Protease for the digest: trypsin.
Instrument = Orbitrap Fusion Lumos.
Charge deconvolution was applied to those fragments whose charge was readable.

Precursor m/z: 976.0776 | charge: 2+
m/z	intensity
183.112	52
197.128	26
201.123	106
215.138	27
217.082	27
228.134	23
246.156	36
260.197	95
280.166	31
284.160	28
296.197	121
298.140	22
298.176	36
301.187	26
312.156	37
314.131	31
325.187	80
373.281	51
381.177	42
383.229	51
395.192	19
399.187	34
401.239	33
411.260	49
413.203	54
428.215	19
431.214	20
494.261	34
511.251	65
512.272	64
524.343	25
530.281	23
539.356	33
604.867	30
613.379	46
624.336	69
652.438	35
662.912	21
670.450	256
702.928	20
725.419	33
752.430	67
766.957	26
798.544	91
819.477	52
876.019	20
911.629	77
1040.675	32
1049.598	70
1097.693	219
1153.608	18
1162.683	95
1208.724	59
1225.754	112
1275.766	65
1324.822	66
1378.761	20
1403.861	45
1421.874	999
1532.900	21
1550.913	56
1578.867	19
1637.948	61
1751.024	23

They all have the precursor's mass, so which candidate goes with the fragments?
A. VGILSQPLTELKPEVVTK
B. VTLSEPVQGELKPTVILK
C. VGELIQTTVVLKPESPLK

Candidate B. Looking at matched b and y ions, we get 0 for A, 23 for B and 1 for C.

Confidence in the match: 99%
Peak annotations: 260.197 [y2]; 373.281 [y3]; 670.450 [y6]; 798.544 [y7]; 911.629 [y8]; 1040.675 [y9]; 1097.693 [y10]; 1225.754 [y11]; 613.379 [y11++]; 1324.822 [y12]; 662.912 [y12++]; 1421.874 [y13]; 1550.913 [y14]; 1637.948 [y15]; 819.477 [y15++]; 1751.024 [y16]; 876.019 [y16++]; 201.123 [b2]; 401.239 [b4]; 530.281 [b5]; 1153.608 [b11]; 1378.761 [b13]; 1578.867 [b15]; 652.438 [y6-H2O]; 1208.724 [y11-NH3]; 604.867 [y11-NH3++]; 1403.861 [y13-H2O]; 702.928 [y13-NH3++]; 1532.900 [y14-H2O]; 766.957 [y14-H2O++]; 183.112 [b2-H2O]; 296.197 [b3-H2O]; 383.229 [b4-H2O]; 512.272 [b5-H2O]; 197.128 [internal-PV]; 215.138 [internal-TL]; 217.082 [internal-SE]; 228.134 [internal-VQ]; 280.166 [internal-PTV-H2O]; 298.176 [internal-PTV]; 325.187 [internal-PVQ]; 411.260 [internal-PTVI]; 413.203 [internal-SEPV]; 428.215 [internal-QGEL]; 431.214 [internal-TLSE]; 511.251 [internal-PVQGE]; 524.343 [internal-PTVIL]; 624.336 [internal-PVQGEL]